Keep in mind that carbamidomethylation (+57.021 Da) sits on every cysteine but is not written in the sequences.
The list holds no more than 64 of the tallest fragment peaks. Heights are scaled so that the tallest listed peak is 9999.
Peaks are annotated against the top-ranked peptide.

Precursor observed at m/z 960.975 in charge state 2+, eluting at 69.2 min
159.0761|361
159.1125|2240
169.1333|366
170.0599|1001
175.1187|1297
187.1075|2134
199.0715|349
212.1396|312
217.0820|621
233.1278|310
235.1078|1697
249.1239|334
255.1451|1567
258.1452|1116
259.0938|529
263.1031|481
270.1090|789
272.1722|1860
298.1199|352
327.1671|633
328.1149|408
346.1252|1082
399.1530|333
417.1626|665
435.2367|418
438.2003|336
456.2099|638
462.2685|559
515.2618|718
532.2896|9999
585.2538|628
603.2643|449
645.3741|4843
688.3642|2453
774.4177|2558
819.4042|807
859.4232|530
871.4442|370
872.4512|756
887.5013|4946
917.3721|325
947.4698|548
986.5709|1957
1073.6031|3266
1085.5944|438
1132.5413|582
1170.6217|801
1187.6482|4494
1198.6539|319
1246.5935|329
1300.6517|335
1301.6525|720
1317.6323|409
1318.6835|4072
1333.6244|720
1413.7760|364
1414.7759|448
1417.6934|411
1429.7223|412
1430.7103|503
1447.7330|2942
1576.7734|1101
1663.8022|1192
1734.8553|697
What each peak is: 175.1187 y1+ +R, 272.1722 y2+ +P, 435.2367 y3+ +Y, 532.2896 y4+ +P, 645.3741 y5+ +I, 774.4177 y6+ +E, 887.5013 y7+ +L, 986.5709 y8+ +V, 1073.6031 y9+ +S, 1187.6482 y10+ +N, 1318.6835 y11+ +M, 1447.7330 y12+ +E, 1576.7734 y13+ +E, 1663.8022 y14+ +S, 1734.8553 y15+ +A, 187.1075 b2+ +SV, 258.1452 b3+ +A, 603.2643 b6+ +SEE, 255.1451 y2-NH3+, 515.2618 y4-NH3+, 1170.6217 y10-NH3+, 1301.6525 y11-NH3+, 1429.7223 y12-H2O+, 1430.7103 y12-NH3+, 327.1671 b4-H2O+, 456.2099 b5-H2O+, 585.2538 b6-H2O+, 917.3721 b9-H2O+, 159.1125 a2+, 159.0761 internal AS, 199.0715 internal SE-H2O, 217.0820 internal SE, 259.0938 internal EE, 328.1149 internal SEE-H2O, 346.1252 internal SEE, 417.1626 internal ASEE
Putative IDs:
1) SVASEEMNSVLEIPYPR 99%
Modifications: none
Monoisotopic mass: 1919.9299 Da
Share of listed intensity explained: 79%
Cleavages seen: 15 of 16
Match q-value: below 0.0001
Protein: Cartilage acidic protein 1 isoform X1 (CRTAC1, A0A6P9F2R5)
Protein positions: 516-532
Neutral mass: 1919.935 Da

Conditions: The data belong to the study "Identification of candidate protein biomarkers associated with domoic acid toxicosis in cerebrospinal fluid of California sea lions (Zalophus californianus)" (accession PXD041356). The sample derives from Zalophus californianus. Conditions of this sample: material: cerebrospinal fluid; setting: stranded animals in rehabilitation, collected post-mortem. Proteins were proteolysed with trypsin. The instrument was Orbitrap Fusion Lumos.